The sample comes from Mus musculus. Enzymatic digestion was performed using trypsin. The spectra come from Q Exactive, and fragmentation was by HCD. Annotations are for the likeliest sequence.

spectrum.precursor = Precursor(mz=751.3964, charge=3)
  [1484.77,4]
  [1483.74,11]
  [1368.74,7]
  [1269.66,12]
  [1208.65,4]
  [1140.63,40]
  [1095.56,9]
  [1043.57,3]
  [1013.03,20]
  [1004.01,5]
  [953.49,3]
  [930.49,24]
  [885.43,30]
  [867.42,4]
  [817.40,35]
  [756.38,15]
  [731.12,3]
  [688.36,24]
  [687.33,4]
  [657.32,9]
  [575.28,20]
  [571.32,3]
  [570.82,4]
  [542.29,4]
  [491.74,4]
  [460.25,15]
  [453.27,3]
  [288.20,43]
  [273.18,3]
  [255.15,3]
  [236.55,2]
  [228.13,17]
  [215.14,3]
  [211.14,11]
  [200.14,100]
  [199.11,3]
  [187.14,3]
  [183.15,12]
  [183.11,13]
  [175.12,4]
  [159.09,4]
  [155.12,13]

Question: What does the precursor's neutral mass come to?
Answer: 2251.167 Da; that is (m/z − 1.00728) times 3.

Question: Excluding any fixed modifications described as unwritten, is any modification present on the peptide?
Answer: Yes, specifically a diglycine remnant of ubiquitin on K6.

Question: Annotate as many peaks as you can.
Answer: y(1) +R (175.12), y(2) +I (288.20), y(4) +GD (460.25), y(5) +D (575.28), y(6) +I (688.36), y(7) +E (817.40), y(8) +L (930.49), y(9) +L (1043.57), y(10) +P (1140.63), y(10) 2+ (570.82), y(11) +E (1269.66), y(12) +V (1368.74), y(13) +D (1483.74), y(17) 2+ (1013.03), b(2) +NI (228.13), y(17)-H2O 2+ (1004.01), b(7)-NH3 (867.42), a(2) (200.14), int IP-CO (183.15), int PT (199.11), int IP (211.14), int EPLL (453.27), int PTTK(+114.04) (542.29), int PTTK(+114.04)D (657.32), int PTTK(+114.04)DV (756.38)

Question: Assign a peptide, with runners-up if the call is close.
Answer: NIPTTK(+114.04)DVEPLLEIDGDIR, near certain

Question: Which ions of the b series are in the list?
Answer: b2.

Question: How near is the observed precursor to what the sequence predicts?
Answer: Taking 751.3971 as the calculated m/z, the error equals -1.0 ppm.

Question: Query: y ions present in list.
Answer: y1, y2, y4, y5, y6, y7, y8, y9, y10, y11, y12, y13 and y17.